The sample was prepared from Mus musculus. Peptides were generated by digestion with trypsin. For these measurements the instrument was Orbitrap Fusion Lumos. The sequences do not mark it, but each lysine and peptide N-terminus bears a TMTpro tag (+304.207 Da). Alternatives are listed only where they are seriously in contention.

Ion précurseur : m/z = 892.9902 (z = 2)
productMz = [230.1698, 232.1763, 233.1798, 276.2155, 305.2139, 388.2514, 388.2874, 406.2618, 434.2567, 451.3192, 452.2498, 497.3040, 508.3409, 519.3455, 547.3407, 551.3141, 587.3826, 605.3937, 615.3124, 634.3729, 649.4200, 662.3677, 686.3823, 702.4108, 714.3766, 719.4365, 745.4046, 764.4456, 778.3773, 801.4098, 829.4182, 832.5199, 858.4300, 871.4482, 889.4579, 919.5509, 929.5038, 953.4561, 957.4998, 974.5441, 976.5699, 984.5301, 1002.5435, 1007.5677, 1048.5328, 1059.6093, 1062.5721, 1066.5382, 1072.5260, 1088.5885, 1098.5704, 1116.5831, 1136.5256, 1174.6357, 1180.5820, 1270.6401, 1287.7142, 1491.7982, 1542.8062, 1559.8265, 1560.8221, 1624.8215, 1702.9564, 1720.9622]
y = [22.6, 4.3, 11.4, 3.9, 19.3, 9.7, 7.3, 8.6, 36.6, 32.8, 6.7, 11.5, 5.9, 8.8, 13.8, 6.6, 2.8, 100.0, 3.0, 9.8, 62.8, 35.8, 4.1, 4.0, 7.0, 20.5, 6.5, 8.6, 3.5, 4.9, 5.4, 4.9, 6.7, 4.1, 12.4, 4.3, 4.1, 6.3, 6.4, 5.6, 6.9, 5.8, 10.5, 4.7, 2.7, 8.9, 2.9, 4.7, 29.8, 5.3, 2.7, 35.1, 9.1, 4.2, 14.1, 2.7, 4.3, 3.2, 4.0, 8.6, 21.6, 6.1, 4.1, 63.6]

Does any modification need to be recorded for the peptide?
Yes. Modification list: oxidation on M4.

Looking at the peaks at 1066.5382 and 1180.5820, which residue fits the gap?
Observed 114.0438, residue mass 114.0429, matched to asparagine (N).

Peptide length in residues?
Residues: 11.

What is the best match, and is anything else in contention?
EIDM(+15.99)GSLNPGK
Probability: 0.99
Close rivals: none

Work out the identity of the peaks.
| m/z | ion |
|---|---|
| 605.3937 | y3 |
| 434.2567 | b1 |
| 662.3677 | b3 |
| 1116.5831 | b8-64 |
| 451.3192 | y1 |
| 719.4365 | y4 |
| 305.2139 | whole tag |
| 1180.5820 | b8 |
| 547.3407 | b2 |
| 889.4579 | b6-64 |
| 1002.5435 | b7-64 |
| 634.3729 | a3 |
| 1059.6093 | y8-64 |
| 519.3455 | a2 |
| 406.2618 | a1 |
| 976.5699 | y7 |
| 745.4046 | b4-64 |
| 953.4561 | b6 |
| 508.3409 | y2 |
| 832.5199 | y5 |
| 1066.5382 | b7 |
| 919.5509 | y6 |
| 1287.7142 | y10-64 |
| 1174.6357 | y9-64 |
| 702.4108 | y4-17 |
| 587.3826 | y3-18 |
| 1048.5328 | b7-18 |

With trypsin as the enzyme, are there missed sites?
Missed cleavages: none.

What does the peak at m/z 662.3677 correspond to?
At m/z 662.3677: b3, corresponding to the first 3 residues (EID), charge 1+.

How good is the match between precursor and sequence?
The m/z calculates to 892.9890, so the error is +1.3 ppm.

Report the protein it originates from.
Hexokinase-2 (Hk2, O08528), residues 280 to 290.